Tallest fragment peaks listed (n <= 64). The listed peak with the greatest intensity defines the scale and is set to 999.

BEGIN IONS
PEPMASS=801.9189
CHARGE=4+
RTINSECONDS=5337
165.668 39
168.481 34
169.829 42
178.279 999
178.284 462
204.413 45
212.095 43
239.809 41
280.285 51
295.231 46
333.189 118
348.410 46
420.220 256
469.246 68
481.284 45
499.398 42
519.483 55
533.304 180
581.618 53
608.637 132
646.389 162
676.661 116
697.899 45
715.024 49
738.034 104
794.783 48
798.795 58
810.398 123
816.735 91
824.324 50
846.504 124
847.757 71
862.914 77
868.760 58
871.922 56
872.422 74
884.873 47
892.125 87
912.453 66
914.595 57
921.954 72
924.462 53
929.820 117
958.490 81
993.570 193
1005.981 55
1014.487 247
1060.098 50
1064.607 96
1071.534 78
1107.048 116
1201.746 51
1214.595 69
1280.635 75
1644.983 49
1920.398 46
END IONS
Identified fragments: y3 +SAR (333.189), y4 +S (420.220), y5 +L (533.304), y6 +I (646.389), y8 +SL (846.504), y9 +F (993.570), y10 +A (1064.607), b9²⁺ (469.246), b16²⁺ (871.922), b16³⁺ (581.618), b19²⁺ +VAD (1014.487), b19³⁺ (676.661), b21³⁺ +LA (738.034), b12-H2O (1280.635), b16-H2O²⁺ (862.914), b17-H2O²⁺ (912.453), b19-NH3²⁺ (1005.981), b23-H2O²⁺ (1214.595), b16²⁺ 13C (872.422)
Shortlist:
* ERGVVGTHTPYTLDDTVADLAFSLILSSAR, 90%
PTMs: none | Monoisotopic mass: 3203.6463 Da | Share of listed intensity explained: 38% | Backbone bonds with an ion: 10 of 29 | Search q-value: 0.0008 | Species: Bacillus subtilis | Observed mass: 3203.646 Da | Residues whose order the peaks leave open: E1-T9, P10-T16, V17-D19, S23-L24, S28-R30

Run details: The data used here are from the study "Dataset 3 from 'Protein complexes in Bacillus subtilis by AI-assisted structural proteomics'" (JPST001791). Sampled organism(s): Bacillus subtilis subsp. subtilis str. 168. The sample: strain: 168; material: cells, soluble proteome; treatment: in-cell crosslinking with DSSO; extract: crosslinked peptides enriched by cation exchange and size exclusion chromatography. Digest: trypsin. The spectra were recorded on Orbitrap Fusion Lumos.